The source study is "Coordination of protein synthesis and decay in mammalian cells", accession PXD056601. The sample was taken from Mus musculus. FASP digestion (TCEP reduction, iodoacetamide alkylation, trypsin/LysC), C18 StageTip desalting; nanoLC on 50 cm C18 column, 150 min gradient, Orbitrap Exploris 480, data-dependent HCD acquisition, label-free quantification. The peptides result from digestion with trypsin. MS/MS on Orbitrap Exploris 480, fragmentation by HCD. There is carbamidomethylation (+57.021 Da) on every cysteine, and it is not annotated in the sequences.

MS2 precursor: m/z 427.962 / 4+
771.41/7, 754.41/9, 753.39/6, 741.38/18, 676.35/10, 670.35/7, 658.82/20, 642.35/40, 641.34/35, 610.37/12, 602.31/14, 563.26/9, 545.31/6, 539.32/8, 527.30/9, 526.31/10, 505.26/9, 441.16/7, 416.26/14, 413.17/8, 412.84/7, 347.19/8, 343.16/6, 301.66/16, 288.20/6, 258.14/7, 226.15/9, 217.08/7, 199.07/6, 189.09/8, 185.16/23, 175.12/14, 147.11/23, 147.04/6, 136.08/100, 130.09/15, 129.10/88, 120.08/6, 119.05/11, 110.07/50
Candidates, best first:
* YTKPNGDKELSEAEK, probability 0.90
Modified residues: none | Cleavages seen: 5 of 14 | From protein: Protein O-GlcNAcase (Oga, Q9EQQ9) | Residues: 805-819 | Neutral mass: 1707.819 Da | Order not shown by the fragments: Y1-K3, P4-E9, S11-E12, A13-E14
Fragment ions:
  147.11 y1
  347.19 y3
  563.26 y5
  676.35 y6
  658.82 y12²⁺
  129.10 y1-H2O
  130.09 y1-NH3
  258.14 y2-H2O
  136.08 Y immonium